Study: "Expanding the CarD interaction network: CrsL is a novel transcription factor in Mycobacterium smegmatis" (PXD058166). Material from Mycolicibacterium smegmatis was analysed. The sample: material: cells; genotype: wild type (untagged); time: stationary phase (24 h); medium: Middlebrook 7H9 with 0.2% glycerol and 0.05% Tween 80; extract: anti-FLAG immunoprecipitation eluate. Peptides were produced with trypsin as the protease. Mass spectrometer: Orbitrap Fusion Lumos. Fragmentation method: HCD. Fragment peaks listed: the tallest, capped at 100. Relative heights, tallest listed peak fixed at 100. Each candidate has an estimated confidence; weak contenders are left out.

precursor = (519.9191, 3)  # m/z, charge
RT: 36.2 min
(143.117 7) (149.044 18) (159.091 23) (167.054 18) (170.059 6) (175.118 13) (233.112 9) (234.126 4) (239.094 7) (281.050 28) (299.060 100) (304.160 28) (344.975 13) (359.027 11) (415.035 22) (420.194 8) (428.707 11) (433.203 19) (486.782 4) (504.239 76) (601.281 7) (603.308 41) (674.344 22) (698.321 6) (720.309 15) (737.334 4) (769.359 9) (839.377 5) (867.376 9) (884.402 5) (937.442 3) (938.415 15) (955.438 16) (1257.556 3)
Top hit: WGLHQDFAVAEER, probability 0.99
Modified residues: none
Theoretical neutral mass: 1556.7372 Da
Error: -1.1 ppm
Share of listed intensity explained: 50%
Cleavages seen: 8 of 12
Organism: Mycolicibacterium smegmatis
What each peak is: 175.12 -> y(1), 304.16 -> y(2), 433.20 -> y(3), 504.24 -> y(4), 603.31 -> y(5), 674.34 -> y(6), 601.28 -> y(10)++, 737.33 -> b(6), 884.40 -> b(7), 955.44 -> b(8), 720.31 -> b(6)-NH3, 867.38 -> b(7)-NH3, 938.42 -> b(8)-NH3, 159.09 -> immonium W